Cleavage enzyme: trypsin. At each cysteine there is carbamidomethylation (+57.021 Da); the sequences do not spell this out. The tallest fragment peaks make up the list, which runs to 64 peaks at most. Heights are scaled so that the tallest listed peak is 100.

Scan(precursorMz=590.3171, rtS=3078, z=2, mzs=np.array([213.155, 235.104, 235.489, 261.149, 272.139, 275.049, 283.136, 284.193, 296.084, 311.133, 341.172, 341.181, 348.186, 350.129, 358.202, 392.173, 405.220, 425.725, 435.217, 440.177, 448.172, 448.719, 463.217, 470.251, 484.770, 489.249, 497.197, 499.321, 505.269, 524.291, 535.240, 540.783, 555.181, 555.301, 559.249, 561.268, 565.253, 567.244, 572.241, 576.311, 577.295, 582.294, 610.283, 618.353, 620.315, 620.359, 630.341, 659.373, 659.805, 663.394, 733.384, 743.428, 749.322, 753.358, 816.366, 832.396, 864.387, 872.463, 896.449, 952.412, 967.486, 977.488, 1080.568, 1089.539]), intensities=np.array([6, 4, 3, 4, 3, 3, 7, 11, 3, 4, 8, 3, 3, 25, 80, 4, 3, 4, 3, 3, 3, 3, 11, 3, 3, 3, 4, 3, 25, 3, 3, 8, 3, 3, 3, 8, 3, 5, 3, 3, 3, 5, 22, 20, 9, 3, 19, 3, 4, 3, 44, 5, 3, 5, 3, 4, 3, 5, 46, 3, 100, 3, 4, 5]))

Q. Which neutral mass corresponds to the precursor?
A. The calculation (m/z − 1.00728) × 2 returns 1178.620 Da.

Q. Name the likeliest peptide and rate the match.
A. VIAYDLFPNK, probability 99%

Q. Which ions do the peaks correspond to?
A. 213.16 b2, 235.10 AY internal, 261.15 y2, 284.19 b3, 341.18 y3-NH3, 348.19 IAY internal, 350.13 AYD internal, 358.20 y3, 448.72 y7++, 505.27 y4, 540.78 y9++, 618.35 y5, 733.38 y6, 896.45 y7, 967.49 y8, 1080.57 y9